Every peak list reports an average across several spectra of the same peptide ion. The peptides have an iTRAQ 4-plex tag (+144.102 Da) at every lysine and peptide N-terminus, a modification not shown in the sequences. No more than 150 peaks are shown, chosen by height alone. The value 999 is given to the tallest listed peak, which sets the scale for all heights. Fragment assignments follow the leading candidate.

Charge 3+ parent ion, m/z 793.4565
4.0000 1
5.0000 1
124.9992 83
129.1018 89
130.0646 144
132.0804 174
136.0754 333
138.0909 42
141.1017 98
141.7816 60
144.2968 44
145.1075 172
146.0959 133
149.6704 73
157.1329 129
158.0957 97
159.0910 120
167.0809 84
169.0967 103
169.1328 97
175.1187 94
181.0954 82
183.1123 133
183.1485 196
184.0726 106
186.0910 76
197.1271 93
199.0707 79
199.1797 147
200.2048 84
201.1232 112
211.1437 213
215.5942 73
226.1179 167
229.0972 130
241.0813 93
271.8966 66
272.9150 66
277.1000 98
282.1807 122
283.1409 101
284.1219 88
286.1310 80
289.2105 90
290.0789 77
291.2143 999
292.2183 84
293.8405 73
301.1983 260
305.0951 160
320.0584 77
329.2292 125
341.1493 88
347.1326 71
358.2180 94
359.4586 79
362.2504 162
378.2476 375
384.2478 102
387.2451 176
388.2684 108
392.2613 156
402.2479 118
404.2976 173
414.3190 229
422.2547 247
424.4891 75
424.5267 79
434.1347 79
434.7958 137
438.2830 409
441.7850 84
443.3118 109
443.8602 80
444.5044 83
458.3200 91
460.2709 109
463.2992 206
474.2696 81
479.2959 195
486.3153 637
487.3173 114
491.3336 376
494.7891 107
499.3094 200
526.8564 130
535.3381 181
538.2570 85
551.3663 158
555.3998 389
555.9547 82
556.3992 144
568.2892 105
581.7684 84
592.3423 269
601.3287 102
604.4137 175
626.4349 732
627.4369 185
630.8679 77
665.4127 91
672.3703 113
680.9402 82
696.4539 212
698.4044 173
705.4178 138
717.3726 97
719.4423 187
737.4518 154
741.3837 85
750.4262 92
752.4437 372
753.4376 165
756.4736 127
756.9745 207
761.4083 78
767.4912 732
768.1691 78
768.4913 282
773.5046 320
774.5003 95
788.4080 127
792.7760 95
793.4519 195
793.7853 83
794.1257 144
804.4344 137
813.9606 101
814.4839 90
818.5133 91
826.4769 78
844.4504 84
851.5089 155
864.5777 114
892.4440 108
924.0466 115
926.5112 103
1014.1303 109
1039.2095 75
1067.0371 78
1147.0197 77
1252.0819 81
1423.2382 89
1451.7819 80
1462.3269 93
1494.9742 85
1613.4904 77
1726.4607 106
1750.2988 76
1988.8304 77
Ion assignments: 291.2143 (y1 +K), 438.2830 (y2 +F), 551.3663 (y3 +I), 665.4127 (y4 +N), 752.4437 (y5 +S), 851.5089 (y6 +V), 494.7891 (y7 2+ +H), 329.2292 (b2 +LA), 555.3998 (b4 +IL), 626.4349 (b5 +A), 773.5046 (b6 +F), 813.9606 (b13 2+), 414.3190 (a3), 793.4519 (prec 3+), 358.2180 (internal FPI), 145.1075 (intact tag), 292.2183 (y1 isotope), 556.3992 (b4 isotope), 627.4369 (b5 isotope), 753.4376 (y5 isotope), 774.5003 (b6 isotope), 793.7853 (prec 3+ isotope), 794.1257 (prec 3+ 2nd isotope)
Putative IDs:
1) LAILAFPIFMEHVSNIFK (almost certain)
Modified residues: only the fixed ones
Chemical formula: C110[13C]6H180N24[15N]2O25S
Explained intensity: 26%
Cleavages seen: 11 of 17
Order not fixed by the main ion series: L1-A2, P7-E11

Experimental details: The sample was obtained from Plasmodium falciparum. Fragmentation used: HCD.